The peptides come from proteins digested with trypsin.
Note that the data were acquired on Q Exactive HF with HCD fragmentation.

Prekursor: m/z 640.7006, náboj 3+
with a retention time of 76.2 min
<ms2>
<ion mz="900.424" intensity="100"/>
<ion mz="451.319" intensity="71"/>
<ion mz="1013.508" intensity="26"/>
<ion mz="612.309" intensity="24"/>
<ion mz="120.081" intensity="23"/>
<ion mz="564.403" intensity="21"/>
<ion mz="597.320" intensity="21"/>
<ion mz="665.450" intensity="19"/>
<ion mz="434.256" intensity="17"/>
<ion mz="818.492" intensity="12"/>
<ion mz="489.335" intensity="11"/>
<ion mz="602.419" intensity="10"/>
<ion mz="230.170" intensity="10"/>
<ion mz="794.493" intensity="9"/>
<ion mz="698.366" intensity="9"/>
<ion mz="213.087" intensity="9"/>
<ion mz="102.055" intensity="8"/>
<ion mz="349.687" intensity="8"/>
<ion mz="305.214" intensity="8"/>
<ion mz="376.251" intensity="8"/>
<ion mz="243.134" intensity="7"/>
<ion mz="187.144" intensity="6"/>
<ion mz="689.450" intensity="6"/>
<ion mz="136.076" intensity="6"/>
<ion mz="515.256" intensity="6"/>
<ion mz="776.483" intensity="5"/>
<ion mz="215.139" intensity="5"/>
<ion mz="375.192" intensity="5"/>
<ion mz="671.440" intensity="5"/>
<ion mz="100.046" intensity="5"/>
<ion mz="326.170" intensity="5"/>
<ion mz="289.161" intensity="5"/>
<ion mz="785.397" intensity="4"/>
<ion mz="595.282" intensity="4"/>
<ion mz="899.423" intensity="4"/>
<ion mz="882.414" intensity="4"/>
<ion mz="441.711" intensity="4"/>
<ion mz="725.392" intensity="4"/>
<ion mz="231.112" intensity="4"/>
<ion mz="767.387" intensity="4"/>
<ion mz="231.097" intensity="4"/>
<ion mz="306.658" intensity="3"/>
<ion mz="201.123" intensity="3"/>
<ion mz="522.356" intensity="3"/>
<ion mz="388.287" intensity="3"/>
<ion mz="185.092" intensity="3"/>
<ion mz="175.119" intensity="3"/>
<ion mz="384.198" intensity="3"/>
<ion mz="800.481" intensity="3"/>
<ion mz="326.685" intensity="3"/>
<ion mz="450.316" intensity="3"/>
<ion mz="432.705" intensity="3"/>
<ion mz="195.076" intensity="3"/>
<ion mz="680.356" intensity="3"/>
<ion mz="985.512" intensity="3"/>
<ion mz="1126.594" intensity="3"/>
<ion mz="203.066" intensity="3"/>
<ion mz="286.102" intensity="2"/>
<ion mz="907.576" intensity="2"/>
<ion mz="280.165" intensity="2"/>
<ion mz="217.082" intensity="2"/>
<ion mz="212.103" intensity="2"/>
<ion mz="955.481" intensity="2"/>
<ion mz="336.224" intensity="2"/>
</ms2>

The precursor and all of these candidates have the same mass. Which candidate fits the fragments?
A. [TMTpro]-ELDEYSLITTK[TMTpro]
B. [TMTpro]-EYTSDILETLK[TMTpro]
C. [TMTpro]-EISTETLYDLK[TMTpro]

Answer: B
Matched b and y ions: 2 for A, 12 for B and 3 for C.

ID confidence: 99%
Peaks accounted for: [(451.319, "y1 +K[TMTpro]"), (564.403, "y2 +L"), (665.450, "y3 +T"), (794.493, "y4 +E"), (907.576, "y5 +L"), (434.256, "b1 +[TMTpro]-E"), (597.320, "b2 +Y"), (698.366, "b3 +T"), (785.397, "b4 +S"), (900.424, "b5 +D"), (1013.508, "b6 +I"), (1126.594, "b7 +L"), (776.483, "y4-H2O"), (680.356, "b3-H2O"), (767.387, "b4-H2O"), (882.414, "b5-H2O"), (985.512, "a6"), (187.144, "int(TL-CO)"), (203.066, "int(SD)"), (213.087, "int(ET-H2O)"), (215.139, "int(TL)"), (231.097, "int(ET)"), (243.134, "int(LE)"), (102.055, "E immonium"), (136.076, "Y immonium"), (305.214, "cleaved tag")]